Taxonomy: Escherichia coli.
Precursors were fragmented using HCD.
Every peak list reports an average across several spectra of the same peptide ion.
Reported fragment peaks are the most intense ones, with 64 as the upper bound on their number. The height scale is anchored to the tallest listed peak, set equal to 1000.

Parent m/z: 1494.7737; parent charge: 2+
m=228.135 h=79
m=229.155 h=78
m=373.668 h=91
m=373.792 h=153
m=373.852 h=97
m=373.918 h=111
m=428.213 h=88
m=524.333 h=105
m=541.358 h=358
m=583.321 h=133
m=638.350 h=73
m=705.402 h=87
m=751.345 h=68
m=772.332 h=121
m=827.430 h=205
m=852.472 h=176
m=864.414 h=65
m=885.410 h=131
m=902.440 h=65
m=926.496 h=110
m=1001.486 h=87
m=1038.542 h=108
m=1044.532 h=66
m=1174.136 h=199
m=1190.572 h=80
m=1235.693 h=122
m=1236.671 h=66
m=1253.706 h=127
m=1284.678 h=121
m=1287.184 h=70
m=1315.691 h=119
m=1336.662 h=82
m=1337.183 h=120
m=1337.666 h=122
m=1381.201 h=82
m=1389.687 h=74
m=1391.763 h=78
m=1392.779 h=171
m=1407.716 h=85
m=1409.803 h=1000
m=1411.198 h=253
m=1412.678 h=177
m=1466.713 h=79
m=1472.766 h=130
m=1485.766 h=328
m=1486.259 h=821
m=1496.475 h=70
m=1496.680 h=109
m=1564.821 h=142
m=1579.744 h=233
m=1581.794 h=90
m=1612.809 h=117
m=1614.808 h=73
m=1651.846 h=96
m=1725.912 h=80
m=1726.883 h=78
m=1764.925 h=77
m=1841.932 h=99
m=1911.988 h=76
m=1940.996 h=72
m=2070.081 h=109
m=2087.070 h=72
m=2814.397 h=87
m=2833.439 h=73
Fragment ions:
mz,ion
541.358,y4
1409.803,y12
2087.070,y19
1174.136,y21²⁺
1287.184,y23²⁺
1315.691,y24²⁺
1381.201,y25²⁺
228.135,b2
902.440,b8
1407.716,b13
1579.744,b15
2814.397,b26
524.333,y4-NH3
852.472,y8-NH3
1038.542,y9-NH3
1392.779,y12-NH3
1564.821,y14-NH3
1764.925,y16-NH3
1911.988,y17-NH3
2070.081,y19-NH3
772.332,b7-NH3
885.410,b8-NH3
1190.572,b11-NH3
1389.687,b13-H2O
1485.766,precursor-H2O²⁺
1486.259,precursor-NH3²⁺
Shortlist: {"LNMGPEFLSAFTVGDQLLWGAAEPLRR": "fairly confident, 90%"}
Molecular formula: C136H210N36O38S; Monoisotopic mass: 2987.5327 Da; Protein match: Aspartate-semialdehyde dehydrogenase (asd, P0A9Q9); Species: Escherichia coli